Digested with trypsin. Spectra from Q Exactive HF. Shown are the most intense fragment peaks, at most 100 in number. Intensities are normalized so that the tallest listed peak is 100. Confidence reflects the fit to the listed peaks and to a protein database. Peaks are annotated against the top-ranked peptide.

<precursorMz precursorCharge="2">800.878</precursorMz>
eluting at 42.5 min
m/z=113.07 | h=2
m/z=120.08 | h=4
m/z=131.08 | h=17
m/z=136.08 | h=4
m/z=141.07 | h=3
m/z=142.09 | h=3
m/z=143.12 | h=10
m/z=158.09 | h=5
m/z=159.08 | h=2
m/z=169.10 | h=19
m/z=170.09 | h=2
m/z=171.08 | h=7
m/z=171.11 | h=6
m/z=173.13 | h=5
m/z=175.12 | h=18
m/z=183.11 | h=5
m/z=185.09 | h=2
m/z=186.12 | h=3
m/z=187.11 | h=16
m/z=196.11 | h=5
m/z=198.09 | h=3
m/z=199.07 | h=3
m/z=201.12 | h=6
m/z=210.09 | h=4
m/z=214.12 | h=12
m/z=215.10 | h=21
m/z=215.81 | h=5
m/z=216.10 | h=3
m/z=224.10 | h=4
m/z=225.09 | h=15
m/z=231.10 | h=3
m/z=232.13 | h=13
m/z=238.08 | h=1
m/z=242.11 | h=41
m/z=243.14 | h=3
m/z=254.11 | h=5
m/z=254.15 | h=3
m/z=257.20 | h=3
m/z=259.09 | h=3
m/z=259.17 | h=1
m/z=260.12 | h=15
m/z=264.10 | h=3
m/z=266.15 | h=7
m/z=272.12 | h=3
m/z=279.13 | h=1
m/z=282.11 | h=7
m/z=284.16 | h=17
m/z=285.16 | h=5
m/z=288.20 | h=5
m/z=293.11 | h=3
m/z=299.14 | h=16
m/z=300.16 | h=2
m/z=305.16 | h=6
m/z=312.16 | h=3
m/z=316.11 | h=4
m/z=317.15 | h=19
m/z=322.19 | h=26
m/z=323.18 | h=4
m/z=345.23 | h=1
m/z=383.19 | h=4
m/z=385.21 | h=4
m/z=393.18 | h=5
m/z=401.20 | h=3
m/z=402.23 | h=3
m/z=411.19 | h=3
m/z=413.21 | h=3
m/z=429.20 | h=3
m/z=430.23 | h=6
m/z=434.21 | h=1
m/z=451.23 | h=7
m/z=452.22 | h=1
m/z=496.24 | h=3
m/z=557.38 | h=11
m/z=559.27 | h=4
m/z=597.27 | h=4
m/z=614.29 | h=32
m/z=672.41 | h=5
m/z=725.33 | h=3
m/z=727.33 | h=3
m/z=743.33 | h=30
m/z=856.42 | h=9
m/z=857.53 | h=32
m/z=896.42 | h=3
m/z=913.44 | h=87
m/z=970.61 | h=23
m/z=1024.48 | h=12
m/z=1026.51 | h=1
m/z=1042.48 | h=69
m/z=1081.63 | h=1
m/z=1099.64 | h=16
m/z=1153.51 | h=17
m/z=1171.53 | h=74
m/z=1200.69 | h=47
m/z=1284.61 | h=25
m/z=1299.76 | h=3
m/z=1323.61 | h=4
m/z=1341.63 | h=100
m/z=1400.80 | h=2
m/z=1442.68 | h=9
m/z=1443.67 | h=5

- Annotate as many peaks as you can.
  120.08 → imm(F)
131.08 → a1
136.08 → imm(Y)
143.12 → int GL-CO
158.09 → y1-NH3
159.08 → b1
171.11 → int GL
175.12 → y1
231.10 → int EE-CO
232.13 → a2
242.11 → b2-H2O
243.14 → int LE
259.09 → int EE
260.12 → b2
293.11 → int EY
299.14 → b3-H2O
300.16 → int GLE
305.16 → y2-NH3
316.11 → int EEG
317.15 → b3
322.19 → y2
401.20 → int TGLE
402.23 → a4
429.20 → int GLEE
430.23 → b4
434.21 → y3-NH3
451.23 → y3
559.27 → b5
597.27 → y4-NH3
614.29 → y4
725.33 → y5-H2O
727.33 → b7-H2O
743.33 → y5
856.42 → y6
896.42 → y7-NH3
913.44 → y7
1024.48 → y8-H2O
1042.48 → y8
1153.51 → y9-H2O
1171.53 → y9
1284.61 → y10
1341.63 → y11
1442.68 → y12

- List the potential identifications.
  (+57.02)-TTGLEEGIEYEFR
Certainty: 85%
Alternative assignments: something else, probability 15%